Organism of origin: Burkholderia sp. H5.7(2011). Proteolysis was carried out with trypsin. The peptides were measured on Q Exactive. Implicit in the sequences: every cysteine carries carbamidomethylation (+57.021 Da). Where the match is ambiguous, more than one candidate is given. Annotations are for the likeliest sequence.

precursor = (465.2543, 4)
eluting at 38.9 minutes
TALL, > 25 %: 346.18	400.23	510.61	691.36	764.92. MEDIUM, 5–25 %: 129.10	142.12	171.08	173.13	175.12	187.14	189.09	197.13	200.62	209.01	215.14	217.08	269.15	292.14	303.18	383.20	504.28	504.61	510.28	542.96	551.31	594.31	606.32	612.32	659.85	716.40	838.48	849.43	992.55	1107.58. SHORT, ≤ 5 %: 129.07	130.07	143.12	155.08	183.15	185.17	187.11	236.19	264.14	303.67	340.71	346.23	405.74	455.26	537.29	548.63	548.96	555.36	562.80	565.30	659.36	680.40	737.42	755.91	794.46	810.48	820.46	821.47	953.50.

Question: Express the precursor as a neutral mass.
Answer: The calculation (m/z − 1.00728) × 4 returns 1856.988 Da.

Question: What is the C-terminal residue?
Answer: That is arginine (R).

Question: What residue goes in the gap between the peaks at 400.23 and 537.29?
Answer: A gap of 137.06 fits histidine (H), residue mass 137.06.

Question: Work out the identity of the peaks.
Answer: y4 (400.23); y7 (691.36); y15++ (764.92); y7++ (346.18); y15+++ isotope (510.61); a2 (187.14); y15+++ (510.28); y6 (594.31); y5++ (269.15); b9-NH3 (992.55); b2 (215.14); y14++ (716.40); y1 (175.12); internal-TD (217.08); internal-TD-CO (189.09); y9 (849.43); b2-H2O (197.13); y3 (303.18); y4++ (200.62); internal-PGH (292.14); y4-NH3 (383.20); y13++ (659.85); y5 (537.29); y16+++ isotope (548.96); y15-H2O++ (755.91); y16+++ (548.63); internal-PLDRVV (680.40); internal-GA (129.07); internal-PG (155.08)

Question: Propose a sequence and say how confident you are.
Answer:
- ITDPLDRVVGTPGHPGAR: almost certain

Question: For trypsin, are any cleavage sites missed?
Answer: 1 in total, after R7.

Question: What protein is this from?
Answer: N-acetylmuramoyl-L-alanine amidase (C5615_17910, A0A2S8IQL9, Burkholderia cepacia), residues 741 to 758.

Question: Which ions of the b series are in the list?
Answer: b2.

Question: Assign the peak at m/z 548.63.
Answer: Peak m/z 548.63 -> y16+++: the last 16 residues (DPLDRVVGTPGHPGAR), charge 3+.